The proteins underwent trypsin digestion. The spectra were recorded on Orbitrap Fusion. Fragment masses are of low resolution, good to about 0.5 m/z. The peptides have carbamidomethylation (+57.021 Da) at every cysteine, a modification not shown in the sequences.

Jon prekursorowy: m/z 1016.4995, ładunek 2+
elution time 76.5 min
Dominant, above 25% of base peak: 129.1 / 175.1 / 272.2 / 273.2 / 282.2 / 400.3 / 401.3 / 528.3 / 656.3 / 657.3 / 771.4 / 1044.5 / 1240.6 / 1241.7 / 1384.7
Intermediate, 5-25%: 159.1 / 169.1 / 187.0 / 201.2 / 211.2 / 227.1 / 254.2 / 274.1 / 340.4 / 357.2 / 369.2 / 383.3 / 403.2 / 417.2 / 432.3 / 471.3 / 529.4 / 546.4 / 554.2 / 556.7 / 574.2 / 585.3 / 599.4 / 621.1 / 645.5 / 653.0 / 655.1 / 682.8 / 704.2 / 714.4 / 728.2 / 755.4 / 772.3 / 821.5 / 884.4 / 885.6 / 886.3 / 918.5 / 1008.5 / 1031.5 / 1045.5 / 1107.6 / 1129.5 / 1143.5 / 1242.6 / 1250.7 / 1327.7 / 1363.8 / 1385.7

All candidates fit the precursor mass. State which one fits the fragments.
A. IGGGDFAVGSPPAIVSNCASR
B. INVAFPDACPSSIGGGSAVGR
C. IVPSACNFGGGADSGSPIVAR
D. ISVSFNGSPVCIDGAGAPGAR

Best fit: D

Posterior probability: 99%
Fragment matches:
175.1	y_1
201.2	b_2
272.2	a_3
282.2	b_3-H2O
369.2	b_4-H2O
383.3	y_4-NH3
400.3	y_4
401.3	y_4 M+1
471.3	y_5
528.3	y_6
529.4	y_6 M+1
599.4	y_7
656.3	y_8
657.3	y_8 M+1
771.4	y_9
772.3	y_9 M+1
884.4	y_10
1044.5	y_11
1045.5	y_11 M+1
1143.5	y_12
1240.6	y_13
1241.7	y_13 M+1
1327.7	y_14
1384.7	y_15
1385.7	y_15 M+1